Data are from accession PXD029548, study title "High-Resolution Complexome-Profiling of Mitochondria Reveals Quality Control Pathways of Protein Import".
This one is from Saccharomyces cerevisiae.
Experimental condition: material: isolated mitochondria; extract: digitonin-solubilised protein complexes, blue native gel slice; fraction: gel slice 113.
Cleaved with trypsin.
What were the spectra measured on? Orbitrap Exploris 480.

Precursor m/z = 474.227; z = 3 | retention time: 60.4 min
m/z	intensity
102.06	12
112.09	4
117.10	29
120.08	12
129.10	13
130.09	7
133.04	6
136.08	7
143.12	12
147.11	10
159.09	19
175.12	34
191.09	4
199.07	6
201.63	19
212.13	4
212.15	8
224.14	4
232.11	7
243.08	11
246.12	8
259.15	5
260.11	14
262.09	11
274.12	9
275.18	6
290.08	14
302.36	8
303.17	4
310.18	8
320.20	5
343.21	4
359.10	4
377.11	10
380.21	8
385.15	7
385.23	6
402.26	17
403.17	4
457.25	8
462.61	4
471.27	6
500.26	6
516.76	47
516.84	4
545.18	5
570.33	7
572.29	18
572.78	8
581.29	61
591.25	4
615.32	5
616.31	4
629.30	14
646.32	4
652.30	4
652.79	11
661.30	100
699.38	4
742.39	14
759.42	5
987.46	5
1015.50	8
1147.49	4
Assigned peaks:
| m/z | ion |
|---|---|
| 102.06 | immonium E |
| 112.09 | immonium R-NH3 |
| 133.04 | immonium C(cam) |
| 159.09 | immonium W |
| 175.12 | y1 |
| 201.63 | y3++ |
| 232.11 | a2 |
| 246.12 | internal SW-CO |
| 259.15 | y4++ |
| 260.11 | b2 |
| 262.09 | internal C[+57.0215]E-CO |
| 274.12 | internal SW |
| 290.08 | internal C[+57.0215]E |
| 359.10 | internal C[+57.0215]ES-H2O |
| 377.11 | internal C[+57.0215]ES |
| 380.21 | y6++ |
| 385.23 | y3-NH3 |
| 402.26 | y3 |
| 500.26 | y4-NH3 |
| 516.76 | y8++ |
| 581.29 | y9++ |
| 629.30 | y5-NH3 |
| 652.30 | y10-H2O++ |
| 652.79 | y10-NH3++ |
| 661.30 | y10++ |
| 742.39 | y6-NH3 |
| 759.42 | y6 |
| 1015.50 | y8-NH3 |
Leading candidate: VC[+57.0215]ESWIEDARR, probability 99%
Modifications: carbamidomethylation on C2
Formula: C59H93N19O20S
Monoisotopic mass: 1419.6565 Da
Explained intensity: 65%
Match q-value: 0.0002
Taxon: Saccharomyces cerevisiae
Order taken from the database: S4-W5, I6-E7, A9-R10